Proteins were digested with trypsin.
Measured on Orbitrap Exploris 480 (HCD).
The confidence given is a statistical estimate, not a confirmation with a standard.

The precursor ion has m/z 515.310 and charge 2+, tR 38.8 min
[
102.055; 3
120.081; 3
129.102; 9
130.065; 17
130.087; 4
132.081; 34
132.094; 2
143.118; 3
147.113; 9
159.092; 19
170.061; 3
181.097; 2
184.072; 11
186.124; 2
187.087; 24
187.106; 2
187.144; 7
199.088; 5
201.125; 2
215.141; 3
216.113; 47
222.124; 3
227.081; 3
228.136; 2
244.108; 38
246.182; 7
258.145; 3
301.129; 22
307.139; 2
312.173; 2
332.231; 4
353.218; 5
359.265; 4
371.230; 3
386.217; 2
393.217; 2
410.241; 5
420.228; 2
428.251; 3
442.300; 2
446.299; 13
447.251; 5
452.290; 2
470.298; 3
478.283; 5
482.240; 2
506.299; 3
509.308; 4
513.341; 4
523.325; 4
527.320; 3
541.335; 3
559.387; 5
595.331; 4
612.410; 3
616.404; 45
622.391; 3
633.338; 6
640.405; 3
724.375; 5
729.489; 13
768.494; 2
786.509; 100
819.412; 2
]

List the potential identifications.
{"GWGLGLSLVK": "99%"}

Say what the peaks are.
786.509 y8
216.113 a2
616.404 y6
244.108 b2
301.129 b3
159.092 imm(W)
729.489 y7
446.299 y4
147.113 y1
129.102 y1-H2O
246.182 y2
559.387 y5
478.283 y9-NH3++
359.265 y3
130.087 y1-NH3
371.230 internal-LGLS
506.299 precursor-H2O++
258.145 internal-GLS
228.136 internal-GLG
768.494 y8-H2O
201.125 internal-LS

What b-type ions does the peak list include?
b2 and b3.

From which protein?
histidine kinase (Celly_1002, F0RE69, Cellulophaga lytica), residues 342 to 351.